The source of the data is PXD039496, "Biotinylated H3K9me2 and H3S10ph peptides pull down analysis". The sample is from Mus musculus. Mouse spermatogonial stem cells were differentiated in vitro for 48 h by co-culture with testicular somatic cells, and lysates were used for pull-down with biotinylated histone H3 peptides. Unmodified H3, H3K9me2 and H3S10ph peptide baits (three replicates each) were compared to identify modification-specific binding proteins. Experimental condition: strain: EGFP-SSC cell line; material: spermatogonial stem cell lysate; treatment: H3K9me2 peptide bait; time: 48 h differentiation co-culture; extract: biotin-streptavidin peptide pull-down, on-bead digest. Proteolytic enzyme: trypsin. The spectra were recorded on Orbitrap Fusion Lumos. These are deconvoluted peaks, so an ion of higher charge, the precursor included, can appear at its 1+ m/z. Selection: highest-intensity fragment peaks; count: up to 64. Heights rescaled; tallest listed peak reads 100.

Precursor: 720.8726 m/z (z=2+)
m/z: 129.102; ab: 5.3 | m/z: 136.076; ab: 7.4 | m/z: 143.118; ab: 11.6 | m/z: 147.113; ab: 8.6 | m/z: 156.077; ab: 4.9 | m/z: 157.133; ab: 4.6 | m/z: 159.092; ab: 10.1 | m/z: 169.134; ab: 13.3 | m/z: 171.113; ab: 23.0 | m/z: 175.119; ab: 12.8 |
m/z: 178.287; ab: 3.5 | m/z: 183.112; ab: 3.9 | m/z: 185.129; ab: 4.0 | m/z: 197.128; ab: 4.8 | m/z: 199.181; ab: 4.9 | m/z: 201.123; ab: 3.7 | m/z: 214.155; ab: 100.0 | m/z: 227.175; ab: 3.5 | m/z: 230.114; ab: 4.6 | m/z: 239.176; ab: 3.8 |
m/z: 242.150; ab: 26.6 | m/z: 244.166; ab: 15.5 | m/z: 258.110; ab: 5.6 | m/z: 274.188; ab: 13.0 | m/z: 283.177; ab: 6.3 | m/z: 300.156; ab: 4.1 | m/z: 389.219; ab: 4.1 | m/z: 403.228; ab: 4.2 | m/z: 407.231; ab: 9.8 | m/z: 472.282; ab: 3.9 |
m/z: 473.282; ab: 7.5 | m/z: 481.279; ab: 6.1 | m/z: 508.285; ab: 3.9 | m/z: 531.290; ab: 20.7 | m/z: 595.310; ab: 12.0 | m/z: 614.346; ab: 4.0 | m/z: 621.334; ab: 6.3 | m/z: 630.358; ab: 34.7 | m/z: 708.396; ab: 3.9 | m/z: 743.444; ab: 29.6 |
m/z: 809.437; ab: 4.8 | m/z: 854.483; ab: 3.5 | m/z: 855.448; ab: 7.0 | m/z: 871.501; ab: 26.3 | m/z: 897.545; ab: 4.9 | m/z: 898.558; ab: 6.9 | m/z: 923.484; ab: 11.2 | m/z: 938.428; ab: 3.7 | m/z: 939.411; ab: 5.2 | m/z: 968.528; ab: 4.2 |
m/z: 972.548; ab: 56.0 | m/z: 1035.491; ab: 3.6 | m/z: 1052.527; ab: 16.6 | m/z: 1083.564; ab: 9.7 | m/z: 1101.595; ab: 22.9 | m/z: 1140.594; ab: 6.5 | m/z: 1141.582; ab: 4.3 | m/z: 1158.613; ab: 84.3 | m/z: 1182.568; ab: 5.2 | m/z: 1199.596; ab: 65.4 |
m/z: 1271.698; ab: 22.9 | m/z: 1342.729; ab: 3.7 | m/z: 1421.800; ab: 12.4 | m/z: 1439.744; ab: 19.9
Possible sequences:
- (cam)-AIFENTLSTYPK (0.60)
- other (0.40)
Explained peaks: 147.113 -> y1, 244.166 -> y2, 407.231 -> y3, 595.310 -> y5, 708.396 -> y6, 809.437 -> y7, 923.484 -> y8, 1052.527 -> y9, 1199.596 -> y10, 242.150 -> b2, 389.219 -> b3, 129.102 -> y1-H2O, 1182.568 -> y10-NH3, 214.155 -> a2, 136.076 -> Y immonium